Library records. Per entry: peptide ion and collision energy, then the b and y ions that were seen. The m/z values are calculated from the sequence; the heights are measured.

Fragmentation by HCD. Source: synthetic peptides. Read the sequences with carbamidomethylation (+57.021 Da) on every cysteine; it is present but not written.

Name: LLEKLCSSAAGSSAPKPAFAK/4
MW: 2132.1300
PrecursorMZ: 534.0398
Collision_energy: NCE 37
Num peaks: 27
147.113 53 y1
183.113 4 y3++
218.150 18 y2
227.175 25 b2
365.218 16 y3
379.732 16 y7++
415.250 10 y8++
458.766 7 y9++
484.313 13 b4
502.282 15 y10++
530.793 21 y11++
533.308 100 y5
566.311 22 y12++
593.314 11 y18+++
601.830 10 y13++
636.328 8 y19+++
645.346 7 y14++
661.403 8 y6
688.862 10 y15++
758.456 77 y7
768.877 10 y16++
825.419 9 y17++
829.493 15 y8
916.525 16 y9
1003.557 9 y10
1060.579 21 y11
1131.616 11 y12

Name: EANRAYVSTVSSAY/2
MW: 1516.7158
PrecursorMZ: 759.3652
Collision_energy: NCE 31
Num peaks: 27
182.081 100 y1
201.087 5 b2
253.118 89 y2
315.130 1 b3
340.150 15 y3
402.704 38 b7++
427.182 19 y4
446.220 12 b8++
471.231 13 b4
496.743 20 b9++
526.251 4 y5
542.268 15 b5
546.278 6 b10++
589.794 15 b11++
627.298 1 y6
633.310 1 b12++
659.325 1 y12++
668.828 1 b13++
705.331 49 b6
714.330 2 y7
804.400 100 b7
891.432 38 b8
992.480 81 b9
1091.548 54 b10
1178.580 29 b11
1265.612 19 b12
1336.649 10 b13

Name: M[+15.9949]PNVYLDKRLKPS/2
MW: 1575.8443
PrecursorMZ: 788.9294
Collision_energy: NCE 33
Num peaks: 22
203.103 100 y2
245.095 34 b2
331.198 10 y3
359.138 23 b3
458.207 27 b4
560.330 5 y9++
567.292 4 b9++
600.383 8 y5
609.864 7 y10++
621.270 7 b5
666.885 24 y11++
687.882 47 b11++
715.412 40 y12++
728.478 99 y6
843.505 31 y7
849.381 9 b7
956.589 40 y8
1119.652 97 y9
1218.720 40 y10
1332.763 27 y11
1374.756 9 b11
1429.816 8 y12

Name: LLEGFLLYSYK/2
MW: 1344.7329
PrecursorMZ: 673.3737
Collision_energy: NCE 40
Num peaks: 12
147.113 100 y1
227.175 71 b2
310.176 32 y2
397.208 54 y3
413.239 4 b4
560.271 52 y4
673.392 52 b6
786.440 16 y6
933.508 4 y7
949.539 5 b8
990.529 16 y8
1119.572 11 y9

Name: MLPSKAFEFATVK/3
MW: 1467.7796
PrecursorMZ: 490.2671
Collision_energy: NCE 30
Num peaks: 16
147.113 13 y1
245.132 19 b2
246.181 5 y2
283.171 1 y5++
347.229 6 y3
418.266 6 y4
520.792 19 y9++
564.308 19 y10++
565.334 12 y5
612.835 100 y11++
669.377 5 y12++
694.377 9 y6
841.445 23 y7
912.483 31 y8
1040.578 8 y9
1127.609 11 y10

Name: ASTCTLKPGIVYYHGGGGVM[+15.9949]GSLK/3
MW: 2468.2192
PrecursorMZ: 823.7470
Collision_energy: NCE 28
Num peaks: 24
147.113 27 y1
159.076 7 b2
404.250 10 y4
420.155 10 b4
508.253 85 y11++
589.785 33 y12++
634.286 15 b6
671.316 18 y13++
762.381 10 b7
796.401 31 b14++
824.911 76 b15++
854.430 100 y17++
878.440 79 y10
918.477 37 y18++
959.978 12 b19++
975.019 21 y19++
1015.499 35 y11
1025.543 11 y20++
1029.540 14 b10
1105.522 22 b22++
1105.558 22 y21++
1128.608 16 b11
1291.672 14 b12
1454.735 30 b13

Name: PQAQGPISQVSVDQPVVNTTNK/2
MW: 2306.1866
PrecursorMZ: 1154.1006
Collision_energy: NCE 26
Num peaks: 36
226.119 29 b2
261.156 12 y2
297.156 23 b3
362.203 13 y3
425.214 53 b4
463.251 26 y4
482.236 18 b5
577.294 74 y5
676.362 41 y6
692.373 37 b7
775.431 6 y7
779.405 16 b8
872.484 100 y8
907.463 26 b9
913.486 7 y17++
941.997 13 y18++
1000.542 58 y9
1006.026 19 y19++
1006.532 64 b10
1041.545 42 y20++
1093.564 11 b11
1105.574 7 y21++
1115.569 63 y10
1192.632 24 b12
1214.638 19 y11
1301.670 88 y12
1307.659 55 b13
1400.738 44 y13
1435.718 37 b14
1528.797 17 y14
1615.829 48 y15
1631.839 19 b16
1730.907 25 b17
1825.965 25 y17
1844.950 7 b18
1882.987 35 y18

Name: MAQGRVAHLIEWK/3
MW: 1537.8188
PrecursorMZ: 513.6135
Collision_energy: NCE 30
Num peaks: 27
147.113 25 y1
203.085 16 b2
288.163 5 y4++
322.171 2 b6++
333.192 53 y2
344.705 6 y5++
357.689 2 b7++
413.235 12 y6++
426.219 50 b8++
462.235 12 y3
482.761 35 b9++
498.287 5 y8++
539.303 17 b10++
544.266 3 b5
575.319 24 y4
603.824 42 b11++
604.849 33 y10++
668.878 62 y11++
688.403 22 y5
696.864 5 b12++
704.396 100 y12++
714.372 29 b7
825.462 5 y6
851.430 13 b8
896.499 2 y7
964.515 2 b9
1077.599 2 b10